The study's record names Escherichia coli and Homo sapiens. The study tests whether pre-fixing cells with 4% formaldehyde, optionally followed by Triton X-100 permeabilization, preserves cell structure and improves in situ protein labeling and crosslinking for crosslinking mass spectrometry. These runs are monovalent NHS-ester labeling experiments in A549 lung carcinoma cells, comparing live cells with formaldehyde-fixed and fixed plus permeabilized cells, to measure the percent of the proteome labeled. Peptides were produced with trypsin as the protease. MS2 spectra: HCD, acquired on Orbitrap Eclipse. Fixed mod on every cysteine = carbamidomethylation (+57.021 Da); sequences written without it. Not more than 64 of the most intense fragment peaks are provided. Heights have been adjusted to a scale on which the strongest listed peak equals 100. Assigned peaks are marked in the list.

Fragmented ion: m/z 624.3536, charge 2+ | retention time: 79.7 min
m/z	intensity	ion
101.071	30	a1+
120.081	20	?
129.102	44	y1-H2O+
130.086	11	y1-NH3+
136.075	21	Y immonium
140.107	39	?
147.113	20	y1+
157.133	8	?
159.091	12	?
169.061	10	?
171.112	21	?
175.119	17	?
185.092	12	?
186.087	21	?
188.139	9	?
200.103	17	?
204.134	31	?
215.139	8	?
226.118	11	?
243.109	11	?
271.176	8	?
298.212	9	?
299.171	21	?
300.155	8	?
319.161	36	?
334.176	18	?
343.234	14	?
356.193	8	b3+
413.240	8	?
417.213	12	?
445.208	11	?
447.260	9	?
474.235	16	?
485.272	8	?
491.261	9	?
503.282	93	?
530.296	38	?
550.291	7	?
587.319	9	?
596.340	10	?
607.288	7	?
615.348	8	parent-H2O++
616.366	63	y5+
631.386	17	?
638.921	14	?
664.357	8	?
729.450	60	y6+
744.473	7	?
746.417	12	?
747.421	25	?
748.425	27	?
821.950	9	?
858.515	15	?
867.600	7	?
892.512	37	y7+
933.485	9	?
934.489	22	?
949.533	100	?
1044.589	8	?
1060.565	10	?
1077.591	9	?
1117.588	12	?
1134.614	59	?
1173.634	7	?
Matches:
* QLNYIQVELK (good)
Mods: none | Formula: C57H94N14O17 | Precursor error: +0.4 ppm | Explained intensity: 24% | Backbone bonds with an ion: 4 of 9 | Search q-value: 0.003 | Protein match: Fibroblast growth factor receptor substrate 3 (FRS3, O43559) | Species: Homo sapiens | Neutral mass: 1246.693 Da
Likely also present: TKEVIQEWNLTNIKR, 3+, precursor 624.68. Ions: 175.12 = y1+, 631.39 = y5+, 744.47 = y6+, 858.52 = y7+, 1044.59 = y8+, 1173.63 = y9+